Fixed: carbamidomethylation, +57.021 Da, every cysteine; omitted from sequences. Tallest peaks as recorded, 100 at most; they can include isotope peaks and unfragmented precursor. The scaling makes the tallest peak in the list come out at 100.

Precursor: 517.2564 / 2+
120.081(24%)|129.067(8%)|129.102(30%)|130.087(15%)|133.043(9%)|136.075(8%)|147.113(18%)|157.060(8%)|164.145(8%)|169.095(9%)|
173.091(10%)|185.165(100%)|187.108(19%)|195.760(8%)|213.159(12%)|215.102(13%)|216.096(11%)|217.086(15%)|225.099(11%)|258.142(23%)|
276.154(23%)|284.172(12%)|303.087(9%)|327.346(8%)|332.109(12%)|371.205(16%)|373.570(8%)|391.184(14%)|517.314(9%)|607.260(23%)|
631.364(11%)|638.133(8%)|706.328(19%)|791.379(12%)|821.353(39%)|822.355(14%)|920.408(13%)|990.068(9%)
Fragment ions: 147.113 [y1 +K], 276.154 [y2 +E], 391.184 [y3 +D], 607.260 [y5 +SE], 706.328 [y6 +V], 821.353 [y7 +D], 920.408 [y8 +V], 213.159 [b2 +LV], 129.102 [y1-H2O], 130.087 [y1-NH3], 258.142 [y2-H2O], 185.165 [a2], 187.108 [int(VS)], 215.102 [int(VD)], 332.109 [int(SED)], 822.355 [y7 M+1]
Sequence: LVDVSEDEK [confident, 99%]
Modifications: none; Chemical formula: C43H72N10O19; Monoisotopic mass: 1032.4975 Da; Precursor mass error: +0.7 ppm; Intensity explained: 63%; Backbone bonds with an ion: 7 of 8; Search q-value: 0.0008; From protein: arginine--tRNA ligase (KXV57_007512, A0A229XZ18); Order taken from the database: S5-E6

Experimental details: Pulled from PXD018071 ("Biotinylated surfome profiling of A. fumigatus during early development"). Organism(s): Aspergillus fumigatus CEA10. Sample details: strain: CEA10; extract: SDS buffer extract. Protein cleavage by trypsin. Acquired on Q Exactive HF.